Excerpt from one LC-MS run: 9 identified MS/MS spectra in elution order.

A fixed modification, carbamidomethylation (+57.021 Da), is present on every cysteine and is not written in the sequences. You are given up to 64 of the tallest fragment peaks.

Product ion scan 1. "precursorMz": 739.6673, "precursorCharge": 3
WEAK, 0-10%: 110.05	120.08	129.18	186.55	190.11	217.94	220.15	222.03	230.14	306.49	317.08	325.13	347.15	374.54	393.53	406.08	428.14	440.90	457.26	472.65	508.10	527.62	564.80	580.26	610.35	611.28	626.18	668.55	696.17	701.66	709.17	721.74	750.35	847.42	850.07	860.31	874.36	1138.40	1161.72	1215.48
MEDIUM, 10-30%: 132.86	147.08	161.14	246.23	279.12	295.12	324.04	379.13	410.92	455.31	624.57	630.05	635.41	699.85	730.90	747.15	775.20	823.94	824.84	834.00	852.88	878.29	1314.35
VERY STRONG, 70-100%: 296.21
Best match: CYSCGEFGHIQKDCTKVK (0.99)
Elemental formula: C93H145N27O30S3; Residues whose order the peaks leave open: C1-Y2, G5-E6, F7-Q11, C14-K16
Ions assigned:
147.08: y1
246.23: y2
635.41: y5
750.35: y6
878.29: y7
730.90: y12(2+)
823.94: y14(2+)
324.04: b2
410.92: b3
379.13: b6(2+)
129.18: y1-18
457.26: y4-18
860.31: y7-18
132.86: a1
296.21: a2
110.05: imm(H)
120.08: imm(F)

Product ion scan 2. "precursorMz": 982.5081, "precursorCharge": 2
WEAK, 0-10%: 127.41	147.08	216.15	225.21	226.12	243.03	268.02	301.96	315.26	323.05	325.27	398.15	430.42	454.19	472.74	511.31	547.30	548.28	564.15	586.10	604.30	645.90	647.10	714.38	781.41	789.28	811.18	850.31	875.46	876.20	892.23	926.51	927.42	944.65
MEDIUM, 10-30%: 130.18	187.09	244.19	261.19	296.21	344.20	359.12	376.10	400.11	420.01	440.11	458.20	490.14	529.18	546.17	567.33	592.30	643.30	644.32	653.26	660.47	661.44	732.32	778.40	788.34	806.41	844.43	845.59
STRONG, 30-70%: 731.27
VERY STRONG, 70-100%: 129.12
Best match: DVKDGKYSQVLANGLDNK (0.99)
Elemental formula: C84H138N24O30; Residues whose order the peaks leave open: D1-D4, G5-K6, S8-V10, G14-L15
Ions assigned:
147.08: y1
261.19: y2
376.10: y3
546.17: y5
660.47: y6
731.27: y7
844.43: y8
661.44: y12(2+)
458.20: b4
643.30: b6
806.41: b7
129.12: y1-18
243.03: y2-18
244.19: y2-17
359.12: y3-17
529.18: y5-17
714.38: y7-17
926.51: y9-17
325.27: b3-18
440.11: b4-18
788.34: b7-18
187.09: a2
315.26: a3
778.40: a7
875.46: b8-18 or y16(2+)
547.30: y5+i
732.32: y7+i
927.42: y9-17+i

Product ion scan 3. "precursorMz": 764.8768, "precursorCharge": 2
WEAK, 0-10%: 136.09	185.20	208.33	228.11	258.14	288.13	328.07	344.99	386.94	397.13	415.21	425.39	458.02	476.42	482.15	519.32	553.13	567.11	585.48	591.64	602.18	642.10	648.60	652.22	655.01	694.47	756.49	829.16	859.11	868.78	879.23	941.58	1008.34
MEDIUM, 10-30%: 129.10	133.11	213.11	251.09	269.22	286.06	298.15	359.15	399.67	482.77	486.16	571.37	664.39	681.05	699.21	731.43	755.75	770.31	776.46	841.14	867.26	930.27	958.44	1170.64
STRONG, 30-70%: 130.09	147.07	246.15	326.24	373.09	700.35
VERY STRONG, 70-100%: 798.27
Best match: ERYSYVCPDLVK (0.95)
Elemental formula: C68H105N17O21S; Residues whose order the peaks leave open: Y3-Y5, P8-D9
Ions assigned:
147.07: y1
246.15: y2
359.15: y3
571.37: y5
731.43: y6
700.35: y11(2+)
286.06: b2
699.21: b5
798.27: b6
399.67: b6(2+)
958.44: b7
1170.64: b9
129.10: y1-18
130.09: y1-17
228.11: y2-18
269.22: b2-17
519.32: b4-17
258.14: a2
770.31: a6
755.75: prec-18(2+)
136.09: imm(Y)

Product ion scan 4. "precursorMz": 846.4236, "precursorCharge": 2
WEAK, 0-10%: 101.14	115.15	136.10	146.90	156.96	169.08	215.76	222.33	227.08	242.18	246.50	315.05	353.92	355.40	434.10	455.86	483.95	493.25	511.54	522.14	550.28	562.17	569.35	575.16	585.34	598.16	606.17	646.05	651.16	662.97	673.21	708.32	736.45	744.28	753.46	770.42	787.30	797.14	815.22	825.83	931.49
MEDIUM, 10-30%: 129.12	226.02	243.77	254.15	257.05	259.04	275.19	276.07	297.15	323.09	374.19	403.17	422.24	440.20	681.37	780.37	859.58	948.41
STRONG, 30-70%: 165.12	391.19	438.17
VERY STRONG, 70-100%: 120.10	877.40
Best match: FQDAGPQAPVGSVYQK (0.99)
Elemental formula: C76H114N20O24; Residues whose order the peaks leave open: F1-Q2, A4-Q7, G11-V13, Q15-K16
Ions assigned:
275.19: y2
438.17: y3
681.37: y6
780.37: y7
877.40: y8
948.41: y9
276.07: b2
391.19: b3
744.28: b7
815.22: b8
257.05: y2-18
931.49: y9-17
259.04: b2-17
374.19: b3-17
598.16: b6-18
434.10: a4
787.30: a8
136.10: imm(Y)

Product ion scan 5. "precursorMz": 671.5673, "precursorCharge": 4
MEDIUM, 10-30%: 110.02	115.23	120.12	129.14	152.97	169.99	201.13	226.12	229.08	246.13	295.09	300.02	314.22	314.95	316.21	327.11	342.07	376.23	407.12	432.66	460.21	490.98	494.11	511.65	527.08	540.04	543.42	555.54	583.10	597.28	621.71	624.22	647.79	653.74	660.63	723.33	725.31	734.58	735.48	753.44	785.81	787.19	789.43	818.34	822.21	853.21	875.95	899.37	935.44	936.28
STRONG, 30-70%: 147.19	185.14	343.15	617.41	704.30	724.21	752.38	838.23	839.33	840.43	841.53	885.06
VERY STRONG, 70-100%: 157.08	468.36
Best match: ALENDPDCKHLIPMNPNDDSLFK (0.99)
Elemental formula: C115H179N31O39S2; Residues whose order the peaks leave open: A1-L2, N4-C8, K9-I12, P13-N15, L21-F22
Ions assigned:
147.19: y1
407.12: y3
494.11: y4
724.21: y6
838.23: y7
935.44: y8
468.36: y8(2+)
885.06: y15(2+)
185.14: b2
314.22: b3
704.30: b12(2+)
157.08: a2
752.38: y13(2+) or b13(2+)
110.02: imm(H)
120.12: imm(F)
936.28: y8+i

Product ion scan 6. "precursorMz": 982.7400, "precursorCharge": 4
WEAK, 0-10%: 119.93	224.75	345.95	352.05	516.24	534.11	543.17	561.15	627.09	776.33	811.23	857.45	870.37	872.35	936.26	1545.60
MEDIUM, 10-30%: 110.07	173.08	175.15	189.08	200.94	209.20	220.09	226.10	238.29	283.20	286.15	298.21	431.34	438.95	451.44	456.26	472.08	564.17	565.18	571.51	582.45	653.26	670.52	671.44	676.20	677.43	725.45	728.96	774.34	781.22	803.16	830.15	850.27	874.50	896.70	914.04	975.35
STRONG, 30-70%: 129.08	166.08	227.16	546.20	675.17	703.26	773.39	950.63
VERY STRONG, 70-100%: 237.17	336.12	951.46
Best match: VHVSEEGAEPEAMLQVLGPKPALPAGTEDTAKEDAANR (0.90)
Elemental formula: C167H271N47O60S; Residues whose order the peaks leave open: V1-H2, S4-K20, P21-A22, P24-G26, T27-D29, A35-N37
Ions assigned:
175.15: y1
431.34: y4
546.20: y5
675.17: y6
803.16: y7
874.50: y8
975.35: y9
1545.60: y15
773.39: y15(2+)
830.15: y16(2+)
914.04: y18(2+)
237.17: b2
336.12: b3
870.37: b26(3+)
857.45: y8-17
209.20: a2
110.07: imm(H)
676.20: y6+i

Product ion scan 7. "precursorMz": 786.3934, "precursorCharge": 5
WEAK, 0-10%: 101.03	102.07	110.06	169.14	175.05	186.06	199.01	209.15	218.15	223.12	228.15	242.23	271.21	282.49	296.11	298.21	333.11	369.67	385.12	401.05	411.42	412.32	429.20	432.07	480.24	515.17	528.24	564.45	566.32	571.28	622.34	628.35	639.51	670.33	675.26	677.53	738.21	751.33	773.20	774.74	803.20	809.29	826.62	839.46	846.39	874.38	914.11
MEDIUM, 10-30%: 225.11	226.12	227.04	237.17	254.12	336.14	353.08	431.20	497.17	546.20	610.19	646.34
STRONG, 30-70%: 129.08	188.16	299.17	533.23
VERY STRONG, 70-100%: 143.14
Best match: VHVSEEGAEPEAMLQVLGPKPALPAGTEDTAKEDAANR (0.90)
Elemental formula: C167H271N47O60S; Residues whose order the peaks leave open: V1-H2, S4-G7, E9-T27, E28-T30, A35-N37
Ions assigned:
175.05: y1
431.20: y4
546.20: y5
675.26: y6
803.20: y7
874.38: y8
610.19: y11(2+)
237.17: b2
336.14: b3
738.21: b7
369.67: b7(2+)
809.29: b8
528.24: y5-18
209.15: a2
110.06: imm(H)

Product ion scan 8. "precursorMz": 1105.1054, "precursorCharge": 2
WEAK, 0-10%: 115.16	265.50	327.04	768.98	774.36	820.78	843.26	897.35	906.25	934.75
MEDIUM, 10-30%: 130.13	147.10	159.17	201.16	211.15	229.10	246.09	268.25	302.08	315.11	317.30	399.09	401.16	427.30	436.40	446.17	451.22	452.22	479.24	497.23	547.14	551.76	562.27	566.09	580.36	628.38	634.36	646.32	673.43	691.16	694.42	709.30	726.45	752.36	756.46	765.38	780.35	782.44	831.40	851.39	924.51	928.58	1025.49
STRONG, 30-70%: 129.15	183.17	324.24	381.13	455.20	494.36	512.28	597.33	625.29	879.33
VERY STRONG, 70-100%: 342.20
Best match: MPILGLGTWKSPPGQVTEAVK (0.99)
Elemental formula: C101H165N25O28S; Residues whose order the peaks leave open: M1-P2, G7-S11
Ions assigned:
147.10: y1
246.09: y2
317.30: y3
446.17: y4
547.14: y5
646.32: y6
774.36: y7
831.40: y8
928.58: y9
1025.49: y10
934.75: y18(2+)
229.10: b2
342.20: b3
455.20: b4
512.28: b5
625.29: b6
129.15: y1-18
765.38: b8-18
427.30: a4
597.33: a6
159.17: imm(W)

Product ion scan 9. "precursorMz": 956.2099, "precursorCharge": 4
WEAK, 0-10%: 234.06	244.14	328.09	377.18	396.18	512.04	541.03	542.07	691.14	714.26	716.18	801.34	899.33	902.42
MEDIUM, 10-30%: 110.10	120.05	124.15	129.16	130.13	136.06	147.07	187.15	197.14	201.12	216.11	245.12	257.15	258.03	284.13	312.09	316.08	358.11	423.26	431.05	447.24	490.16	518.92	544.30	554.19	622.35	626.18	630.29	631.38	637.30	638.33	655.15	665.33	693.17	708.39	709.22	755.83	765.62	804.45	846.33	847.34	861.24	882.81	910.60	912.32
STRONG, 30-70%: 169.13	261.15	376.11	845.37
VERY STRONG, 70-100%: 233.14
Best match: M[Oxidation]LDAEDIVNTARPDEKAIMTYVSSFYHAFSGAQK (0.90)
Elemental formula: C168H257N43O55S2; Residues whose order the peaks leave open: M1-L2, E5-D6, I7-Y26, S30-Q33
Ions assigned:
147.07: y1
490.16: y5
637.30: y6
708.39: y7
845.37: y8
261.15: b2
376.11: b3
447.24: b4
691.14: b6
257.15: y2-18
358.11: b3-18
233.14: a2
110.10: imm(H)
120.05: imm(F)
136.06: imm(Y)
377.18: b3+i
638.33: y6+i
709.22: y7+i
846.33: y8+i

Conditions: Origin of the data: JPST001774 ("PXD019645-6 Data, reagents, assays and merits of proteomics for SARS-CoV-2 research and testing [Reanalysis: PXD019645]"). The protease used was trypsin. Data were collected on Orbitrap Fusion Lumos. Fragments were measured at unit resolution, so match them within 0.5 m/z.